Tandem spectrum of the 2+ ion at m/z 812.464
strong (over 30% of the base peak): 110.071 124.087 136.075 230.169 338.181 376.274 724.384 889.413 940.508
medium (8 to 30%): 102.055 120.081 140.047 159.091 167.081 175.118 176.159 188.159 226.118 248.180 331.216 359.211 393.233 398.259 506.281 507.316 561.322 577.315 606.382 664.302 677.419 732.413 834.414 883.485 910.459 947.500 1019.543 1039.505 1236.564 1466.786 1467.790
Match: [TMT6plex]-EFAQEIAVMK[TMT6plex] (prob. 0.99)
Modified residues: a TMT 6/10/11-plex tag on the N-terminus and a TMT 6/10/11-plex tag on K10
Formula: C68[13C]8H124N14[15N]2O20S
Calculated monoisotopic mass: 1622.9108 Da
Backbone bonds with an ion: 8 of 9
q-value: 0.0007
Source protein: Uncharacterized protein (NEMVEDRAFT_v1g211132, A7SER3)
Observed mass: 1622.913 Da
Order not fixed by the main ion series: Q4-E5
Peaks accounted for: 102.06 [imm(E)] | 120.08 [imm(F)] | 230.17 [cleaved tag] | 331.22 [a1] | 359.21 [b1] | 376.27 [y1] | 506.28 [b2] | 507.32 [y2] | 577.32 [b3] | 606.38 [y3] | 677.42 [y4] | 834.41 [b5] | 947.50 [b6]

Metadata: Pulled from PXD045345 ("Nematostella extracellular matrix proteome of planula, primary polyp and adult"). Species sampled: Nematostella vectensis. Sample conditions: material: decellularized mesoglea (extracellular matrix). Proteolysis: trypsin. Spectra were acquired on Q Exactive.